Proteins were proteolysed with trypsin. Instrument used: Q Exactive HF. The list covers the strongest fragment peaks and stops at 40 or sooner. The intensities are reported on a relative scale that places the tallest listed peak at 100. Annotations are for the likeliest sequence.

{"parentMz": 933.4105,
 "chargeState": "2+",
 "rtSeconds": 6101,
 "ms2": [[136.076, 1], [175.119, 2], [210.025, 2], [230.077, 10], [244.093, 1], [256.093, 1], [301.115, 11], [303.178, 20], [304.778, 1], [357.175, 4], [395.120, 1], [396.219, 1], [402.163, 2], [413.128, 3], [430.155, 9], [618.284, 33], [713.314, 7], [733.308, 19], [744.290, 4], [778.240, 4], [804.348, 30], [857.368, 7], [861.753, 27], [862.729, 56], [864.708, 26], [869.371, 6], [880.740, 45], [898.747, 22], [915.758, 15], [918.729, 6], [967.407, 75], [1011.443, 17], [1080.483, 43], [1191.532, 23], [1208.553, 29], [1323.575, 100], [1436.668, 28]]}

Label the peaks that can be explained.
[(175.119, "y1"), (303.178, "y2"), (618.284, "y5"), (733.308, "y6"), (804.348, "y7"), (967.407, "y8"), (1080.483, "y9"), (1208.553, "y10"), (1323.575, "y11"), (1436.668, "y12"), (230.077, "b2"), (301.115, "b3"), (430.155, "b4"), (1191.532, "y10-NH3"), (413.128, "b4-NH3"), (402.163, "a4"), (244.093, "internal DQ"), (357.175, "internal IDQ"), (136.076, "imm Y")]

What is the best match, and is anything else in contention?
DNAEIDQLYADAEDQR
Probability: 99%

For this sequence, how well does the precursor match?
We calculate m/z 933.4110, so the error is -0.6 ppm.

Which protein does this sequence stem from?
Glycerol-3-phosphate acyltransferase (CHLRE_06g273250v5, H9CTH0), residues 53 to 68.